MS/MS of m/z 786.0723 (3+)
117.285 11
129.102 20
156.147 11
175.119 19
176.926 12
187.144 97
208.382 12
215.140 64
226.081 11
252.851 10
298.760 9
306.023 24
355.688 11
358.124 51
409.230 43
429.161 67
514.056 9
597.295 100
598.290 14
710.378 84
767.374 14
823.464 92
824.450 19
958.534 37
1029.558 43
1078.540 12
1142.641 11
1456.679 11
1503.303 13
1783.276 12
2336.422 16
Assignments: 175.119 [y_1] | 409.230 [y_3] | 597.295 [y_5] | 710.378 [y_6] | 355.688 [y_6^2] | 823.464 [y_7] | 215.140 [b_2] | 767.374 [b_14^2] | 187.144 [a_2]
Interpretation: TIIDKSSEM[Oxidation]GIENVILGMPHR - 90%
Precursor error: +1.0 ppm
Intensity explained: 55%
Cleavages seen: 6 of 20
Protein match: 2-oxoglutarate dehydrogenase-like, mitochondrial (OGDHL, Q9ULD0)
Position in protein: 279-299
Neutral mass: 2355.195 Da

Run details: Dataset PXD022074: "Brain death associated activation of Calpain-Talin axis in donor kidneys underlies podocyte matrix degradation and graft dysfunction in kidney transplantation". Sampled organism(s): Homo sapiens. Conditions of this sample: run type: fraction series; material: kidney cortex biopsy, pooled; fraction: gel slice 07. Cleaved with trypsin. MS instrument: Q Exactive HF.